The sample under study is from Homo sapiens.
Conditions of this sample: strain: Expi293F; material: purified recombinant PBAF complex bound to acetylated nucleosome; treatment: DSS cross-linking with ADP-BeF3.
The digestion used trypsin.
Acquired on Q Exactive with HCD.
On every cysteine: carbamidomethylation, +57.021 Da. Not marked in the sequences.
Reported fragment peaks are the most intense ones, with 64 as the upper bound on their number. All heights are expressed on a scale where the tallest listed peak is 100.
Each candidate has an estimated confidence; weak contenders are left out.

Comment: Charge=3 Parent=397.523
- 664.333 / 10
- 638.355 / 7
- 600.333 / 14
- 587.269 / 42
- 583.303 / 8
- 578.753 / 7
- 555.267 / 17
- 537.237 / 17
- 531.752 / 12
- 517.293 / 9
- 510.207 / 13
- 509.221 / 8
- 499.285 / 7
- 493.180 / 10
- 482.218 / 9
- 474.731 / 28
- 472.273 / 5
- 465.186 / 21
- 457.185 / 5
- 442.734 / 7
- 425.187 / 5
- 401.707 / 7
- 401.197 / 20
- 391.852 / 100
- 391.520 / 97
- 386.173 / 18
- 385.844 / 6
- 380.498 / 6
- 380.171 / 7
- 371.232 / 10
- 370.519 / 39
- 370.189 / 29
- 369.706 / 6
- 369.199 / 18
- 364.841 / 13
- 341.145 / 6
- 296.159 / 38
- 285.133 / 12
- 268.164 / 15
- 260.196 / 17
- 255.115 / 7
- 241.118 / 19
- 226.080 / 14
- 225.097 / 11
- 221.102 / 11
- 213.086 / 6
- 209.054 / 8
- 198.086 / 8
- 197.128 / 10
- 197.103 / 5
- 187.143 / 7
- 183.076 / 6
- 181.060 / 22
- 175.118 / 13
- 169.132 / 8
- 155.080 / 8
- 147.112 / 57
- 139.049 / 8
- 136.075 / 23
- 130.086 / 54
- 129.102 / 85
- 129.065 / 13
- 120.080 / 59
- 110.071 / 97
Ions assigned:
precursor-18^3 isotope	391.852
immonium H	110.071
precursor-18^3	391.520
y1-18	129.102
immonium F	120.080
y1	147.112
y1-17	130.086
y7^2	474.731
y6^2	401.197
y6-64^2	369.199
y2	260.196
b2-17	226.080
y5-64	600.333
b4-17	510.207
internal FH	285.133
y8^2	531.752
b2-18	225.097
y5	664.333
y4	517.293
b4-18	509.221
b4-18^2	255.115
y7-64^2	442.734
y4-18	499.285
b7-18^2	457.185
Best match: QNFHM[Oxidation]EQLK
Confidence: 0.99
Not ruled out: none found
Chemical formula: C51H79N15O16S | Theoretical neutral mass: 1189.5550 Da | Intensity explained: 59% | Bond coverage: 7 of 8 | Order not shown by the fragments: E6-Q7